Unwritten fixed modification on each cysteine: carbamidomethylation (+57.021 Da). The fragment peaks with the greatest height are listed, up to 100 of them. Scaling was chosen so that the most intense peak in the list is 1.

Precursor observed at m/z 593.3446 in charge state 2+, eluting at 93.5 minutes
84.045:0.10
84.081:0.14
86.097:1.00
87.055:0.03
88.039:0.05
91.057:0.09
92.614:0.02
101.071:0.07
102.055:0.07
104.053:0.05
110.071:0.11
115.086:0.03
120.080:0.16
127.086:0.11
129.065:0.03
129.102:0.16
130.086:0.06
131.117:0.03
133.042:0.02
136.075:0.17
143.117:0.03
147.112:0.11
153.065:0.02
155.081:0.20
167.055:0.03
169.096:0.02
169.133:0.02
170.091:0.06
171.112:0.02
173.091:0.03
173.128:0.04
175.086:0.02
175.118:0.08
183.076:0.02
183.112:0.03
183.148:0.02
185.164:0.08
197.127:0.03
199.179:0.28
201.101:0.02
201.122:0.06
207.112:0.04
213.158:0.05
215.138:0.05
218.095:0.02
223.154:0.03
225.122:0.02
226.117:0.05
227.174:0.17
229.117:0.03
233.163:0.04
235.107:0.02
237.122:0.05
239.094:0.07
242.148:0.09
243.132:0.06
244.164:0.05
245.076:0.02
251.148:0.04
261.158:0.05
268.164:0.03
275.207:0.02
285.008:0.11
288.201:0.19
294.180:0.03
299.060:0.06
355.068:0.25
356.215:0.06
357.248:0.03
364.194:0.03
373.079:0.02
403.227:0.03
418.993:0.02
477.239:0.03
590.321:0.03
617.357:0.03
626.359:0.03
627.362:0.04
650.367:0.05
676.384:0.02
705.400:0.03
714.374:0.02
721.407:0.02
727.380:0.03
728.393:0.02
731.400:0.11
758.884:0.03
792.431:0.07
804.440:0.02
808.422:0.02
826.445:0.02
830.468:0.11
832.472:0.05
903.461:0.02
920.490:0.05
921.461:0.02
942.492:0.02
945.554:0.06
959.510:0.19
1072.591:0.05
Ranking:
* ILEVNTIDLR, probability 99%
Monoisotopic mass: 1184.6765 Da
Precursor mass error: -1.6 ppm
Explained intensity: 39%
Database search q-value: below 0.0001
Precursor neutral mass: 1184.675 Da
Stretches of unproven order: T6-I7
Ions assigned:
175.118 → y1
288.201 → y2
403.227 → y3
617.357 → y5
731.400 → y6
830.468 → y7
959.510 → y8
1072.591 → y9
227.174 → b2
356.215 → b3
714.374 → y6-NH3
942.492 → y8-NH3
199.179 → a2
84.045 → imm(E-H2O)
86.097 → imm(L/I)
87.055 → imm(N)
88.039 → imm(D)
102.055 → imm(E)

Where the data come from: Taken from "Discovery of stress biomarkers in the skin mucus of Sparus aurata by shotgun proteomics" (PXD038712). Organism: Sparus aurata. Sample details: material: skin mucus; treatment: repeated net-handling. Protease for the digest: trypsin. The spectra were recorded on Q Exactive.